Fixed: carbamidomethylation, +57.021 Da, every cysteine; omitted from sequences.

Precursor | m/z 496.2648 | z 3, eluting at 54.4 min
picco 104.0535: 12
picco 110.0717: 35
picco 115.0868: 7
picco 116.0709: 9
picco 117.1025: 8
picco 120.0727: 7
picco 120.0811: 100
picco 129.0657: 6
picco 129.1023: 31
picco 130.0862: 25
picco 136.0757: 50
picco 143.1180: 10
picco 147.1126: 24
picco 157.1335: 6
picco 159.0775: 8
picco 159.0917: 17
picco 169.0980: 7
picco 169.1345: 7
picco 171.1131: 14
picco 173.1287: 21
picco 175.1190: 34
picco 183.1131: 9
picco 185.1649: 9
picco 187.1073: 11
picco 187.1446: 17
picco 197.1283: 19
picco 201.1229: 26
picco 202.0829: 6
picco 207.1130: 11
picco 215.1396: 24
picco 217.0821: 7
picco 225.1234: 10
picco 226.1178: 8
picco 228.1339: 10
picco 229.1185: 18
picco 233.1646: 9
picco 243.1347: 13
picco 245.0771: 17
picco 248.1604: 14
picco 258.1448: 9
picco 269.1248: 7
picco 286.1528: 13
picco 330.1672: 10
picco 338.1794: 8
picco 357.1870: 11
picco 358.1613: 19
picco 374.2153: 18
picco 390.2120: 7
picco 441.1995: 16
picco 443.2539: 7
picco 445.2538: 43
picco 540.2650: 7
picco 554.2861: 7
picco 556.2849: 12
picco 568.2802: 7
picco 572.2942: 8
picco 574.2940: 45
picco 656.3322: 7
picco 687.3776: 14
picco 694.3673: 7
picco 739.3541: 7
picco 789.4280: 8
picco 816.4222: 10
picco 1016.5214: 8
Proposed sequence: IDEITVELEAAQR [firm]
Mods: none
Chemical formula: C63H107N17O24
Monoisotopic mass: 1485.7675 Da
Precursor error: +3.4 ppm
Matched intensity: 30%
Residues whose order the peaks leave open: I1-D2, I4-T5, A11-Q12
Interpreted peaks:
175.1190  y1
201.1229  a2
229.1185  b2
286.1528  y2-NH3
330.1672  a3
357.1870  y3-NH3
358.1613  b3
374.2153  y3
443.2539  internal EITV
445.2538  y4
554.2861  b5-H2O
556.2849  y5-H2O
572.2942  b5
574.2940  y5
687.3776  y6
816.4222  y7

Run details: Digestion: trypsin. The experiment used HCD for fragmentation.